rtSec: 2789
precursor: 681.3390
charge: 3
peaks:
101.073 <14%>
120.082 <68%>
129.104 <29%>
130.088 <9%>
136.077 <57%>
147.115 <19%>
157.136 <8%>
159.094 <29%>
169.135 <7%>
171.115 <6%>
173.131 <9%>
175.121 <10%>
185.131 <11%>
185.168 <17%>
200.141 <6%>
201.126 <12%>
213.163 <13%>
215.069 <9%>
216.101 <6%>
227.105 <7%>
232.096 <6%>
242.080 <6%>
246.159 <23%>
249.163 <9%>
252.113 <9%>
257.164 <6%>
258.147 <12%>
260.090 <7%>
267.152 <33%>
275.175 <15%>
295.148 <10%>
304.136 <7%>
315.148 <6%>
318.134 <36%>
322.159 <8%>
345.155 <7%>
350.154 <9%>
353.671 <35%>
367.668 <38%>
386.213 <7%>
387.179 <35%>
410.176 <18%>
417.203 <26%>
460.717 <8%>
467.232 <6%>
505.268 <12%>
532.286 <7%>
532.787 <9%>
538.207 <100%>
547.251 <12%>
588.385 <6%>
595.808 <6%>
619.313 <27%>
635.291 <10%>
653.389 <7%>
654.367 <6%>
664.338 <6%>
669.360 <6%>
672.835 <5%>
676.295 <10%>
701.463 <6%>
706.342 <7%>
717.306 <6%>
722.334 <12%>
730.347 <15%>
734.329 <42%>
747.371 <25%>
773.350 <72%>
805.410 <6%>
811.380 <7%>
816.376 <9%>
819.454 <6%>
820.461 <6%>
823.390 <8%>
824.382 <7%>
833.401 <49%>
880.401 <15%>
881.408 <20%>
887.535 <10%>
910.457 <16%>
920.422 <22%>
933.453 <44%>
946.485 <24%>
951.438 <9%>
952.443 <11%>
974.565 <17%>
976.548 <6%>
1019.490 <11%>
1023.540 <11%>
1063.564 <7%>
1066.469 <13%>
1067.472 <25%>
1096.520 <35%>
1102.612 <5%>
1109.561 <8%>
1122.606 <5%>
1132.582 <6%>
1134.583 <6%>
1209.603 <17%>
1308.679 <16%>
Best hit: NHGDNPVVIYWQNTEQK, 99%
Calculated mass: 2040.9654 Da
Mass error: +14.6 ppm
Share of listed intensity explained: 50%
Order not shown by the fragments: N1-H2, G3-N5, T14-E15
Peak labels:
imm Q	101.073
y1-H2O	129.104
y1-NH3	130.088
imm Y	136.077
y1	147.115
imm W	159.094
int. VI-CO	185.168
int. VI	213.163
int. NT	216.101
b2	252.113
y2-H2O	257.164
y2-NH3	258.147
y2	275.175
int. WQ	315.148
b6 2+	318.134
int. YW-CO	322.159
int. YW	350.154
b7 2+	367.668
b8 2+	417.203
y7 2+	467.232
y4	505.268
b5	538.207
y5	619.313
b7-NH3	717.306
y6-NH3	730.347
b7	734.329
y6	747.371
a8	805.410
b14-NH3 2+	811.380
b8-NH3	816.376
b8	833.401
y7	933.453
b9	946.485
y8	1096.520
b10	1109.561
y9	1209.603
y10	1308.679
Likely interfering peptide: FFDAGTSGGMSGAR (2+, m/z 680.81): y1 175.121, y2 246.159, b2 295.148, b3 410.176, y8 722.334, y10 880.401, y11 951.438, y12 1066.469

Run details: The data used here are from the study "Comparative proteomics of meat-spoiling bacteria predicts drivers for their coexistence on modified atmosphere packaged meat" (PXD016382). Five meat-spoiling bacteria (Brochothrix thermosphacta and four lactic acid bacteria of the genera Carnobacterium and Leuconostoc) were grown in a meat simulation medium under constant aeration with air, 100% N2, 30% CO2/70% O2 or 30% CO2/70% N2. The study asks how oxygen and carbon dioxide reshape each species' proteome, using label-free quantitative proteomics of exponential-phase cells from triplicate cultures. Conditions of this sample: material: bacterial cells; medium: meat simulation medium; time: exponential growth phase. Digest: trypsin. Note that the data were acquired on Q Exactive HF-X with HCD fragmentation.